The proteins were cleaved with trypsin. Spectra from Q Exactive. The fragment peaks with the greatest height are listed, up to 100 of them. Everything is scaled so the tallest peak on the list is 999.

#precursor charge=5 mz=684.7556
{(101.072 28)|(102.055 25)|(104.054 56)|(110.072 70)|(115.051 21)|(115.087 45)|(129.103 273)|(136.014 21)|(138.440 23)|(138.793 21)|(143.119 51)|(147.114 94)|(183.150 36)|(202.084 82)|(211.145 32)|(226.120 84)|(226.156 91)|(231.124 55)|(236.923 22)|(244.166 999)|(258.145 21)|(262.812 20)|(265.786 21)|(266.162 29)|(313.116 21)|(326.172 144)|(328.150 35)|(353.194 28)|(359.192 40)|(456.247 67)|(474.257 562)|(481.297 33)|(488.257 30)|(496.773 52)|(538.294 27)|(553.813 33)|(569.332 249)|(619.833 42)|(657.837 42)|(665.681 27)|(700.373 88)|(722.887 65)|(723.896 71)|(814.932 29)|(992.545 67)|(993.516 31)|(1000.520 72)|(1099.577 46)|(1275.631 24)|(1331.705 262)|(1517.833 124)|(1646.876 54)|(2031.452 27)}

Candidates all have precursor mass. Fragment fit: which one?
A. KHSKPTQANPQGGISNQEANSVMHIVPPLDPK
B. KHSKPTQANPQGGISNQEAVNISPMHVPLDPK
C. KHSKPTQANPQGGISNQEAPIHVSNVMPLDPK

C fits best. Matched fragment ions of the b and y series: 14 for A, 14 for B and 17 for C.

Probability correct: 0.99
Fragment ions: 101.072 [Q immonium]; 102.055 [E immonium]; 104.054 [M immonium]; 110.072 [H immonium]; 115.051 [int. GG]; 129.103 [y1-H2O]; 147.114 [y1]; 183.150 [int. PI-CO]; 202.084 [int. SN]; 211.145 [int. PI]; 226.120 [int. PQ]; 226.156 [y2-H2O]; 244.166 [y2]; 258.145 [int. GIS]; 266.162 [b2]; 326.172 [int. PLD]; 353.194 [b3]; 359.192 [y3]; 481.297 [b4]; 488.257 [b9-NH3^2+]; 496.773 [b9^2+]; 569.332 [y5]; 657.837 [b13-NH3^2+]; 700.373 [y6]; 722.887 [b14^2+]; 723.896 [y13^2+]; 814.932 [y15-H2O^2+]; 992.545 [b9]; 1000.520 [y9]; 1099.577 [y10]; 1331.705 [b13]; 1517.833 [y14]; 1646.876 [y15]